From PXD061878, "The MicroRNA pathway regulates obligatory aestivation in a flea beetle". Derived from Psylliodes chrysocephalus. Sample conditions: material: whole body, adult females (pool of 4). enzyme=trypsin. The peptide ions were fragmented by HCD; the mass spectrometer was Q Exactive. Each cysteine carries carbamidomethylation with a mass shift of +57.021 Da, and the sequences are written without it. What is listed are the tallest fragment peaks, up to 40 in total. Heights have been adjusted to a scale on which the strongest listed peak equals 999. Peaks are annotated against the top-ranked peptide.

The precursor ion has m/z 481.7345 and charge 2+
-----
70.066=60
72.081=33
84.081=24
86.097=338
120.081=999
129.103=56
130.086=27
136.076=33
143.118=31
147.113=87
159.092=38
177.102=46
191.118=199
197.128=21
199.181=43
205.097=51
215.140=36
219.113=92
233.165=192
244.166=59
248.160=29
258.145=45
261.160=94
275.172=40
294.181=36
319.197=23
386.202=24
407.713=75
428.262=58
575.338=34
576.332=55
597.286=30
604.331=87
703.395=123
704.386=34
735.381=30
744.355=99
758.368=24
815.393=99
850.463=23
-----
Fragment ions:
147.11  y1 +K
248.16  y2 +T
319.20  y3 +A
597.29  y5 +DY
744.36  y6 +F
815.39  y7 +A
219.11  b2 +FA
129.10  y1-H2O
130.09  y1-NH3
191.12  a2
84.08  Imm-K-NH3
120.08  Imm-F
136.08  Imm-Y
Likeliest peptide: FAFDYATK
Match confidence: 0.90
Next best: FGSFETFK, 0.05
Different peptides fit this precursor.
Formula: C47H63N9O13
Mass error: -0.1 ppm
Backbone bonds with an ion: 6 of 7
Precursor neutral mass: 961.454 Da